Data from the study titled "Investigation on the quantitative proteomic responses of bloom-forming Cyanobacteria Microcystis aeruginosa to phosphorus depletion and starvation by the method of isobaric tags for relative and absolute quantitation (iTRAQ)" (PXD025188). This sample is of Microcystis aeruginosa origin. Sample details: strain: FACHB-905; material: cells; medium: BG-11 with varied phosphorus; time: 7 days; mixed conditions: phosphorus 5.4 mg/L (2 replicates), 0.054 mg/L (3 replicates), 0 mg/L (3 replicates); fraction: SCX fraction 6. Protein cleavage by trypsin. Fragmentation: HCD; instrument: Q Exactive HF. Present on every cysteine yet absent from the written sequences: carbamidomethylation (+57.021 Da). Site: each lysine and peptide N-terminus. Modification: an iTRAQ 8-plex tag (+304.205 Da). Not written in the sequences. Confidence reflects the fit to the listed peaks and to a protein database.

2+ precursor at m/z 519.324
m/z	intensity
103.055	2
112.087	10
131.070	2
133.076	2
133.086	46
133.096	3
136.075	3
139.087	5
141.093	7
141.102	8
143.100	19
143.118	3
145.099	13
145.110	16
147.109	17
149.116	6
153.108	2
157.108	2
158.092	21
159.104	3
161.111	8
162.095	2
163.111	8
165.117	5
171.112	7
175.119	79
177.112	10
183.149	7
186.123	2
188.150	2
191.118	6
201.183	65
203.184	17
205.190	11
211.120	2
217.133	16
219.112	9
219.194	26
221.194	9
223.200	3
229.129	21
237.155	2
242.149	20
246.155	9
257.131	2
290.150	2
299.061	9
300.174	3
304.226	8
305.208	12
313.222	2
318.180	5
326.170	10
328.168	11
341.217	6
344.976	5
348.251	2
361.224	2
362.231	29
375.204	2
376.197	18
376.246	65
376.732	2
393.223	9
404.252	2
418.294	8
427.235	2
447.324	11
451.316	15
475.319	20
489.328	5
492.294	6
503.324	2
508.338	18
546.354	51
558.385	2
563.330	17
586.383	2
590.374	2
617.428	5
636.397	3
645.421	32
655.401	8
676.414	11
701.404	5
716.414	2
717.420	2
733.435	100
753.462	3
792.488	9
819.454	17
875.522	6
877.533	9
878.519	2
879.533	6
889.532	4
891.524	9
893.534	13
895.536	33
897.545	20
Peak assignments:
y1	175.119
y2	246.155
y3	393.223
y4	492.294
y5	563.330
y6	676.414
b1	362.231
b2	475.319
b3	546.354
b4	645.421
b5	792.488
y1-H2O	157.108
y1-NH3	158.092
y2-NH3	229.129
y3-NH3	376.197
a2	447.324
a4	617.428
internal AVF	318.180
Imm-R-NH3	112.087
Rank 1: GLAVFAR
ID confidence: 99%
Other possibilities: n/a
Modifications: only the fixed ones | Share of listed intensity explained: 30% | Cleavages seen: 6 of 6 | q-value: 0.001 | Protein match: Large ribosomal subunit protein bL28 (rpmB, B0JLJ8) | Position in protein: 63-69 | Protein's organism: Microcystis aeruginosa | Neutral mass: 1036.633 Da | Residues the ladder does not order: none